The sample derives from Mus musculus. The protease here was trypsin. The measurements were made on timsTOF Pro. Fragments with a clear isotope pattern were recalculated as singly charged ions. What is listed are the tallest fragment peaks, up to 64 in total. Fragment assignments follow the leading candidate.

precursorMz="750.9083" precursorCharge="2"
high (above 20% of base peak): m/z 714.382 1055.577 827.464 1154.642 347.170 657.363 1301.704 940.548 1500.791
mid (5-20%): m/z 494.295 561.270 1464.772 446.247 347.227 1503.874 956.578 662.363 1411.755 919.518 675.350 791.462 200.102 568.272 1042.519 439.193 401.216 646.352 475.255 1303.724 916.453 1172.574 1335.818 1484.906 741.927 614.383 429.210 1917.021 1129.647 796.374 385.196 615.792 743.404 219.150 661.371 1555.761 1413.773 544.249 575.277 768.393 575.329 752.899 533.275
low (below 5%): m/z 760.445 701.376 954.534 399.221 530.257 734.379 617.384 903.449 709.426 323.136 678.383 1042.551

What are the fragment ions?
{"347.227": "y3", "494.295": "y4", "657.363": "y5", "714.382": "y6", "827.464": "y7", "940.548": "y8", "1055.577": "y9", "1154.642": "y10", "1301.704": "y11", "200.102": "b2", "347.170": "b3", "561.270": "b5", "1411.755": "y12-H2O", "429.210": "b4-NH3", "399.221": "int(DLLG)", "475.255": "int(FVDL)"}

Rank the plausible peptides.
AQFVDLLGYFSLK (99%)